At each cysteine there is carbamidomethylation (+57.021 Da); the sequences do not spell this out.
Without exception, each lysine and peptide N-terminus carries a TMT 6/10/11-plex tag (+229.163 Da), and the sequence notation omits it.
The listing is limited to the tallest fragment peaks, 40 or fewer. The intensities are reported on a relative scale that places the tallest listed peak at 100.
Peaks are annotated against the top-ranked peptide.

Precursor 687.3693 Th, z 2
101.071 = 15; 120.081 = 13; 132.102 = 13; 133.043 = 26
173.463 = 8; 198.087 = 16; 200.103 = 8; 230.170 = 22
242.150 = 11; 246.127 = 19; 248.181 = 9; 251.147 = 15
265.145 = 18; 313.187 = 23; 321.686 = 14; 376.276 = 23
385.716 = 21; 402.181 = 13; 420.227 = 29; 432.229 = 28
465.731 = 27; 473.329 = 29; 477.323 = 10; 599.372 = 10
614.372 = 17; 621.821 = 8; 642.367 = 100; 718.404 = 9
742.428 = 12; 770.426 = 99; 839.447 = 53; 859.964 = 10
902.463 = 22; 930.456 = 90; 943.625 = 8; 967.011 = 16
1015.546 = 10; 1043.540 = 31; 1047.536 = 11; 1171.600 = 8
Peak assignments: 132.102: y1, 432.229: b2, 642.367: b4, 770.426: b5, 930.456: b6, 1043.540: b7, 1171.600: b8, 313.187: y3-H2O, 614.372: a4, 742.428: a5, 902.463: a6, 1015.546: a7, 402.181: internal IQC, 101.071: Imm-Q, 133.043: Imm-C(cam), 230.170: tag ion
Sequence: DSPIQCIQAI
Confidence in the match: high, 99%
Modified residues: only the fixed ones
Formula: C56[13C]4H101N14[15N]O19S
Mass error: +1.2 ppm
Bonds covered: 7 of 9
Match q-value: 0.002
Taxon: Homo sapiens
Observed mass: 1372.724 Da
Peptide ends: one end was not made by the enzyme
Residues whose order the peaks leave open: D1-S2, P3-I4

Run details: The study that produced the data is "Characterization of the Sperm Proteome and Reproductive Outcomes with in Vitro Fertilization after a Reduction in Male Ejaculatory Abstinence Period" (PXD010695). The biological source of the sample is Homo sapiens. Sample details: material: sperm from semen; clinical group: normal. Digestion protease: trypsin. MS/MS on Orbitrap Fusion, fragmentation by HCD.